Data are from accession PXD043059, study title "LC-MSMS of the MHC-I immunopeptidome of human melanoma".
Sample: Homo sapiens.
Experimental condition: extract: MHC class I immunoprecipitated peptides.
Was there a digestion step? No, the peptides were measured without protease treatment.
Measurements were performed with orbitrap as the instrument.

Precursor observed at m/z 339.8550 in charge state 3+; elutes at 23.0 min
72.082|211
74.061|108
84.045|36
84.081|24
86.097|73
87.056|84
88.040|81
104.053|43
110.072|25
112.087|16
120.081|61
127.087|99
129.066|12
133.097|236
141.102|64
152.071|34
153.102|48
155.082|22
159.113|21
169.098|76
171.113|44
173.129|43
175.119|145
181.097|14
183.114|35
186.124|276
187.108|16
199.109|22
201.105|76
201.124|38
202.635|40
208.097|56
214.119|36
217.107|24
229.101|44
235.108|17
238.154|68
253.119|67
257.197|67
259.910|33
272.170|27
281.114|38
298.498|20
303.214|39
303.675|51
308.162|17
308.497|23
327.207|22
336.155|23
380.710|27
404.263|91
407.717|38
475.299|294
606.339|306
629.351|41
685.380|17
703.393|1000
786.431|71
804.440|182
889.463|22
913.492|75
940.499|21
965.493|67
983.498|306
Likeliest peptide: NVTPMATKR
Match confidence: high
PTMs: none | Formula: C42H76N14O13S | Monoisotopic mass: 1016.5437 Da | Error: -0.5 ppm | Intensity explained: 64% | Cleavages seen: 7 of 8 | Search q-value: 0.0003 | Taxon: Homo sapiens | Order not shown by the fragments: N1-V2
Explained peaks:
ion	m/z
y6	703.39
y5	606.34
y4	475.30
a2	186.12
immonium V	72.08
y7	804.44
y1	175.12
immonium T	74.06
y3	404.26
a1	87.06
internal PM-CO	201.11
y7-H2O	786.43
y4^2	238.15
y5^2	303.68
internal PM	229.10
internal TP-CO	171.11
immonium M	104.05
internal VT-CO	173.13
y3^2	202.64
y2	303.21
internal VT	201.12
b2	214.12
internal VT-H2O	183.11
immonium K-NH3	84.08
internal TP	199.11
y6-H2O	685.38
immonium R-NH3	112.09
internal TP-H2O	181.10